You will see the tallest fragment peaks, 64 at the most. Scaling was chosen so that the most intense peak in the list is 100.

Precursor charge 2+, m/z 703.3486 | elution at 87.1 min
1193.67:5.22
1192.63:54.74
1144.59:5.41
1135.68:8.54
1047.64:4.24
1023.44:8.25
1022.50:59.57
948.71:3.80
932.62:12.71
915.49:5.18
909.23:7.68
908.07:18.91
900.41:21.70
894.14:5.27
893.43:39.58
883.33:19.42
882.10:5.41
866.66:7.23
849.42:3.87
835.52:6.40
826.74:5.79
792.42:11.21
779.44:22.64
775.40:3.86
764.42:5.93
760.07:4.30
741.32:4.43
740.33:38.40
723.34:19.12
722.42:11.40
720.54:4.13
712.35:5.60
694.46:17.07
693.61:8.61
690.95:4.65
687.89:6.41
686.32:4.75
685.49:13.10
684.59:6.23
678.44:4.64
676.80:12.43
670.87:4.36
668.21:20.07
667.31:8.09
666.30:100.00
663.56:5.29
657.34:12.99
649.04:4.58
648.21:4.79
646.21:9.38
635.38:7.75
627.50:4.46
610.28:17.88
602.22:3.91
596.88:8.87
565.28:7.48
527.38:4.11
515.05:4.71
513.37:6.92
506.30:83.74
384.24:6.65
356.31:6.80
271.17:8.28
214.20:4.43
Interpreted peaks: y4 at 506.30 | y5 +C(+57.02) at 666.30 | y6 +I at 779.44 | y7 +N at 893.43 | y8 +E at 1022.50 | y9 +I at 1135.68 | y10 +G at 1192.63 | y10^2 at 596.88 | y11^2 +V at 646.21 | b2 +(+57.02)-GV at 214.20 | b3 +G at 271.17 | b4 +I at 384.24 | b5 +E at 513.37 | b7 +NI at 740.33 | b8 +C(+57.02) at 900.41 | b10 +PF at 1144.59 | b6-NH3 at 610.28 | b7-H2O at 722.42 | b7-NH3 at 723.34 | b8-NH3 at 883.33 | a4 at 356.31 | precursor-H2O^2 at 694.46 | y5 isotope at 667.31 | b7 isotope at 741.32 | y8 isotope at 1023.44 | y10 isotope at 1193.67
Possible identities:
1. (+57.02)-GVGIENIC(+57.02)PFSR (0.75)
Observed mass: 1404.683 Da

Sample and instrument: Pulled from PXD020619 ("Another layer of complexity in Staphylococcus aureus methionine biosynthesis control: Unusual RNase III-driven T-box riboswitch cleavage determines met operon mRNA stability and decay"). The biological source of the sample is Staphylococcus aureus subsp. aureus str. Newman. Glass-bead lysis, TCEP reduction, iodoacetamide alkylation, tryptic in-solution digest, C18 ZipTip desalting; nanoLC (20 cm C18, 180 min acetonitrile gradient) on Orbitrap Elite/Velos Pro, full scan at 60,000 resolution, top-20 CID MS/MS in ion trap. Experimental condition: strain: Newman; material: cells; medium: chemically defined medium without methionine; treatment: methionine addition after methionine deprivation; dose: 10 mM methionine; time: 240 min after methionine addition; method: Orbitrap Elite, label-free. Proteins were digested with trypsin. Note that fragmentation was by CID. Expect fragment mass errors of up to 0.5 m/z.